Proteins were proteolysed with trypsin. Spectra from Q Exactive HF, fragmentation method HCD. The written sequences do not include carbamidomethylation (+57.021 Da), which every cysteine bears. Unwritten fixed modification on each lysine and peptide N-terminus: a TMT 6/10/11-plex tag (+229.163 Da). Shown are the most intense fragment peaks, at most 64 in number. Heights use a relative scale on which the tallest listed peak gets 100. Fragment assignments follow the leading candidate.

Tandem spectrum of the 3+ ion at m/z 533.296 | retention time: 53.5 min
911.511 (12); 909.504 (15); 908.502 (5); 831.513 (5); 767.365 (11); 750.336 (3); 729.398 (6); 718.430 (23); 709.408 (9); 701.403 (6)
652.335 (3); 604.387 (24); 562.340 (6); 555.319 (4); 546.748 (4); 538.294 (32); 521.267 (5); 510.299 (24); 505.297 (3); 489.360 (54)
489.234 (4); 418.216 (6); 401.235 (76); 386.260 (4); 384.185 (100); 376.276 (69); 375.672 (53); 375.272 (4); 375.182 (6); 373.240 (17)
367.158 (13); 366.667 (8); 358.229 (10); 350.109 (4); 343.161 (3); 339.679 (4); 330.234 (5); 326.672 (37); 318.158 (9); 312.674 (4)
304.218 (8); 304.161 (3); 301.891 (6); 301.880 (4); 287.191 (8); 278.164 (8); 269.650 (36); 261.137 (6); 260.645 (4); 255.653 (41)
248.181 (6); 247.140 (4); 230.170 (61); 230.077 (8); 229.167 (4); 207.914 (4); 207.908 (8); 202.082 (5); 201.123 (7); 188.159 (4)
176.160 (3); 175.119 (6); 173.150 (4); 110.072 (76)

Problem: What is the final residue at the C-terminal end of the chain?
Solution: K, lysine.

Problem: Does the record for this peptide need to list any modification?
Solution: No.

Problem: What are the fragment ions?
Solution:
y_1 +K 376.276
y_2 +L 489.360
y_3 +D 604.387
y_4 +N 718.430
y_5 +L 831.513
b_1 +G 287.191
b_2 +N 401.235
b_3 +H 538.294
b_3++ 269.650
b_4 +N 652.335
b_4++ 326.672
b_5 +D 767.365
b_5++ 384.185
y_4-NH3 701.403
b_3-NH3 521.267
b_3-H2O++ 260.645
b_3-NH3++ 261.137
b_4-NH3++ 318.158
b_5-NH3 750.336
b_5-H2O++ 375.182
b_5-NH3++ 375.672
b_7-NH3++ 489.234
b_8-NH3++ 546.748
a_2 373.240
a_3 510.299
internal ND-CO 202.082
internal ND 230.077
internal NDL 343.161
immonium H 110.072
cleaved tag 230.170

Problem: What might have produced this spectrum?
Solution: {"GNHNDLNDLK": "99%"}

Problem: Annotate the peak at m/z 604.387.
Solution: Ion y_3 is the peak at m/z 604.387: the last 3 residues (DLK), charge 1+.

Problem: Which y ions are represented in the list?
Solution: y1, y2, y3, y4 and y5.

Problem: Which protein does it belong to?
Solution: Laminin subunit alpha-2 (Lama2, Q60675), residues 1986 to 1995.